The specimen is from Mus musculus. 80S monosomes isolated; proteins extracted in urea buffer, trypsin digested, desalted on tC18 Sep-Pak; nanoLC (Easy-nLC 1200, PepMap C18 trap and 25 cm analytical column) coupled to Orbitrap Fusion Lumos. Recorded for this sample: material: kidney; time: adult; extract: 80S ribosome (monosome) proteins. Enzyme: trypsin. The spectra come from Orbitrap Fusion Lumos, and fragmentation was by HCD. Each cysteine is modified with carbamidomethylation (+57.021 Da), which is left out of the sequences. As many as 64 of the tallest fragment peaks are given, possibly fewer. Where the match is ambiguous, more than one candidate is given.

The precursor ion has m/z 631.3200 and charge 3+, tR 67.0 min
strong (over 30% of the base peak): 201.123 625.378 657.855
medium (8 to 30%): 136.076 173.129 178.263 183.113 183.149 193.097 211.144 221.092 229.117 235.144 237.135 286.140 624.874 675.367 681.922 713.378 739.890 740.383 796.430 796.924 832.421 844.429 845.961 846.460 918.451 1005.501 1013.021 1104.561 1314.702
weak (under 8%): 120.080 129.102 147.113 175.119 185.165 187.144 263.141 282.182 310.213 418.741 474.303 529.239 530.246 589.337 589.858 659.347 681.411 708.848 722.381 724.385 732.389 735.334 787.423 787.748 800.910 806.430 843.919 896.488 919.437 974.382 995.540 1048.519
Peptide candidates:
1) DLGYEPLVSWEEAKQK - near certain
Modified residues: none
Formula: C86H130N20O28
Calculated monoisotopic mass: 1890.9363 Da
Precursor error: +1.0 ppm
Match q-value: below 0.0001
Neutral mass: 1890.938 Da
Order taken from the database: D1-L2, P6-L7, S9-W10, A13-Q15
Fragment matches:
mz,ion
201.123,a2
657.855,y11^2
1005.501,y8
136.076,Y immonium
832.421,y14^2
229.117,b2
1314.702,y11
193.097,internal GY-CO
221.092,internal GY
1104.561,y9
713.378,y12-H2O^2
211.144,internal PL
286.140,b3
183.149,internal PL-CO
722.381,y12^2
147.113,y1
129.102,y1-H2O
310.213,internal PLV
732.389,y6
474.303,y4